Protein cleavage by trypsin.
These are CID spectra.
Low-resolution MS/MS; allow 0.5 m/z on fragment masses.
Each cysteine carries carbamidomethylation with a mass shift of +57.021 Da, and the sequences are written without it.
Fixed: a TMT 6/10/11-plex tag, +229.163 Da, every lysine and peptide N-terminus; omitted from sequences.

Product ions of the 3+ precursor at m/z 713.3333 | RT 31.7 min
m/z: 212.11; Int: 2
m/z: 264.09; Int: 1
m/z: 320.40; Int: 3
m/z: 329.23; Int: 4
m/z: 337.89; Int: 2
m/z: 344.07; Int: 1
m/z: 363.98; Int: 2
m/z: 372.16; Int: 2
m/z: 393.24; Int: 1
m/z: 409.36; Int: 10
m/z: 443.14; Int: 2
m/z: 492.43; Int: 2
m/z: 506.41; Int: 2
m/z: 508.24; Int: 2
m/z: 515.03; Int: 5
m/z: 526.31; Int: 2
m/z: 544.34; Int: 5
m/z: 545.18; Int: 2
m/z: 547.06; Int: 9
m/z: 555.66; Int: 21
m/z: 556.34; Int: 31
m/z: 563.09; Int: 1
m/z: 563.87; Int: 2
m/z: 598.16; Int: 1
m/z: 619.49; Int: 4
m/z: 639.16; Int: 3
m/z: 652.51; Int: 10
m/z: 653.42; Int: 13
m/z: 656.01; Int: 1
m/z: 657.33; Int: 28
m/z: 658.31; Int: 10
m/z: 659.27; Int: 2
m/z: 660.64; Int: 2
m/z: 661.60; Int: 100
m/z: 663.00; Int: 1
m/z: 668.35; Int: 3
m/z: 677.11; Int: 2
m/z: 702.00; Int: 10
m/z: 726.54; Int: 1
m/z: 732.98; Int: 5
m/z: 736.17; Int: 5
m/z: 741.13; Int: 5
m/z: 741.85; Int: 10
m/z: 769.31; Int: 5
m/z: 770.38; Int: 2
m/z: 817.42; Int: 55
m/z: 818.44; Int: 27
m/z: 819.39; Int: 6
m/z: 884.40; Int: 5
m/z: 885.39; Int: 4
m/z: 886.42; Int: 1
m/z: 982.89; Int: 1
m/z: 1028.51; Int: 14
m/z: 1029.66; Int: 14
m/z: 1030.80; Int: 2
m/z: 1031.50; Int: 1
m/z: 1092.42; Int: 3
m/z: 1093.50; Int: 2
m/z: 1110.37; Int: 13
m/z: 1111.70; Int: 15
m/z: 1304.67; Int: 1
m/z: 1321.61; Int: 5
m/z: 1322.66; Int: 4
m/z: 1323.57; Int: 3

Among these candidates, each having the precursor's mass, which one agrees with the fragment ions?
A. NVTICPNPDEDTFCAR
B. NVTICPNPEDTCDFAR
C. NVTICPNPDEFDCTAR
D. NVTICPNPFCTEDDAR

Candidate B: NVTICPNPEDTCDFAR.

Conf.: near certain
Ion assignments: 409.36 [b5++] | 544.34 [b3] | 545.18 [b3 isotope] | 547.06 [y9-H2O++ or y9-NH3++] | 555.66 [y9++] | 652.51 [y11-H2O++] | 657.33 [b4] | 658.31 [b4 isotope] | 661.60 [y11++] | 668.35 [y5] | 736.17 [b11++] | 741.13 [y12++] | 769.31 [y6] | 770.38 [y6 isotope] | 817.42 [b5] | 818.44 [b5 isotope] | 884.40 [y7] | 885.39 [y7 isotope] | 1028.51 [b7] | 1092.42 [y9-H2O] | 1093.50 [y9-H2O isotope] | 1110.37 [y9] | 1321.61 [y11] | 1322.66 [y11 isotope]